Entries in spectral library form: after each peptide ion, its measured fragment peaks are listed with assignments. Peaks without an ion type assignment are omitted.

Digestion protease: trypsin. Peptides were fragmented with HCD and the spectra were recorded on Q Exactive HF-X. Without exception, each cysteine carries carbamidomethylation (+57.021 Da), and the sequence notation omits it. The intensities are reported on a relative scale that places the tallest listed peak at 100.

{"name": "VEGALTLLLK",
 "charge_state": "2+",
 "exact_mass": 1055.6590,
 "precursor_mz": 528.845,
 "peakList": [[102.057, 10, "imm. E"], [129.104, 7, "y1-18"], [130.088, 3, "y1-17"], [147.115, 7, "y1"], [185.131, 4, "AL internal"], [199.183, 3, "LL-28 internal"], [201.126, 100, "a2"], [215.143, 3, "LT internal"], [227.178, 3, "LL internal"], [229.121, 58, "b2"], [240.101, 3, "EGA-18 internal"], [242.153, 3, "GAL internal"], [258.113, 4, "EGA internal"], [260.200, 9, "y2"], [286.143, 12, "b3"], [310.217, 3, "LTL-18 internal"], [328.228, 5, "LTL internal"], [329.188, 4, "a4"], [343.202, 4, "GALT internal"], [357.182, 4, "b4"], [373.286, 10, "y3"], [486.375, 7, "y4"], [587.420, 17, "y5"], [700.505, 16, "y6"], [771.547, 6, "y7"], [828.567, 89, "y8"], [939.605, 6, "y9-18"], [957.611, 28, "y9"]]}
Confidence: 0.99

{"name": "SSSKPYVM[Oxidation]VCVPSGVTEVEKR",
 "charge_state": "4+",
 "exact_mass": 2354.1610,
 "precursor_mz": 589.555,
 "peakList": [[102.057, 6, "imm. E"], [133.045, 8, "imm. C(cam)"], [136.078, 33, "imm. Y"], [147.078, 10, "a2"], [175.074, 9, "b2"], [175.121, 9, "y1"], [303.217, 8, "y2"], [312.160, 57, "VTE-18 internal"], [330.170, 100, "VTE internal"], [448.718, 10, "b8^2+"], [502.777, 6, "y9^2+"], [531.338, 6, "y4"], [551.306, 59, "y10^2+"], [600.839, 10, "y11^2+"], [730.392, 5, "y13^2+"], [749.391, 12, "b7"], [761.430, 20, "y6"], [789.390, 5, "b15-17^2+"], [896.432, 7, "b8"], [917.517, 7, "y8"], [1004.553, 7, "y9"], [1101.604, 24, "y10"]]}
Confidence: 0.99

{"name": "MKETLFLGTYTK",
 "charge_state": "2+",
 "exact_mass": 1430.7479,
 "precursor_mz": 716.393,
 "peakList": [[104.055, 18, "imm. M"], [120.083, 5, "imm. F"], [129.104, 100, "y1-18"], [130.088, 5, "y1-17"], [136.078, 8, "imm. Y"], [147.115, 11, "y1"], [243.117, 4, "b2-17"], [248.163, 10, "y2"], [260.146, 21, "b2"], [371.176, 4, "b3-18"], [389.191, 19, "b3"], [411.231, 8, "y3"], [490.234, 4, "b4"], [512.278, 5, "y4"], [569.300, 19, "y5"], [603.323, 5, "b5"], [642.361, 3, "y11-17^2+"], [650.869, 16, "y11^2+"], [682.387, 15, "y6"], [707.385, 6, "parent-18^2+"], [829.456, 25, "y7"], [863.485, 3, "b7"], [942.540, 11, "y8"], [1043.590, 23, "y9"], [1154.627, 7, "y10-18"], [1172.633, 41, "y10"]]}
Confidence: 0.99

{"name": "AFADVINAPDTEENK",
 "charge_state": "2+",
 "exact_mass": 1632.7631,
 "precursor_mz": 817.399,
 "peakList": [[120.083, 25, "imm. F"], [129.104, 10, "y1-18"], [147.115, 6, "y1"], [191.120, 47, "a2"], [215.106, 4, "DV internal"], [219.116, 69, "b2"], [228.138, 6, "IN internal"], [261.159, 11, "y2"], [286.144, 22, "ADV internal"], [290.154, 18, "b3"], [334.145, 20, "FAD internal"], [372.192, 6, "y3-18"], [387.170, 5, "b4-18"], [390.202, 9, "y3"], [399.229, 6, "ADVI internal"], [405.180, 57, "b4"], [433.214, 12, "FADV internal"], [443.183, 4, "PDTE internal"], [476.257, 31, "a5"], [486.242, 8, "b5-18"], [504.252, 43, "b5"], [519.246, 8, "y4"], [572.230, 7, "PDTEE internal"], [589.344, 4, "a6"], [617.341, 9, "b6"], [620.298, 20, "y5"], [714.348, 4, "b7-17"], [735.326, 5, "y6"], [774.429, 4, "a8"], [802.417, 9, "b8"], [814.363, 6, "y7-18"], [815.355, 8, "y7-17"], [832.379, 100, "y7"], [903.417, 45, "y8"], [1000.434, 9, "y9-17"], [1017.462, 92, "y9"], [1113.525, 6, "y10-17"], [1130.547, 74, "y10"], [1229.621, 14, "y11"], [1344.645, 16, "y12"], [1415.677, 10, "y13"]]}
Confidence: 0.99

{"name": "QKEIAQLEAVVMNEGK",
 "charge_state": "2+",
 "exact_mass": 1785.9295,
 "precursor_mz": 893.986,
 "peakList": [[129.104, 24, "y1-18"], [147.115, 5, "y1"], [204.137, 19, "y2"], [239.153, 30, "b2-18"], [240.137, 30, "b2-17"], [257.164, 7, "b2"], [315.169, 6, "y3-18"], [333.182, 9, "y3"], [368.197, 6, "b3-18"], [369.181, 13, "b3-17"], [386.209, 26, "b3"], [430.201, 6, "y4-17"], [447.225, 18, "y4"], [481.283, 9, "b4-18"], [482.268, 17, "b4-17"], [499.294, 8, "b4"], [552.322, 8, "b5-18"], [553.307, 9, "b5-17"], [570.331, 7, "b5"], [578.268, 29, "y5"], [677.339, 27, "y6"], [680.385, 6, "b6-18"], [681.364, 8, "b6-17"], [776.408, 13, "y7"], [793.473, 5, "b7-18"], [794.453, 7, "b7-17"], [829.953, 6, "y15^2+"], [847.446, 18, "y8"], [884.978, 72, "parent-18^2+"], [885.474, 100, "parent-17^2+"], [976.488, 28, "y9"], [1089.575, 27, "y10"], [1093.608, 7, "b10-17"], [1192.682, 5, "b11-17"], [1200.616, 7, "y11-17"], [1209.691, 5, "b11"], [1217.633, 20, "y11"], [1288.674, 38, "y12"], [1401.758, 15, "y13"], [1530.805, 16, "y14"]]}
Confidence: 0.99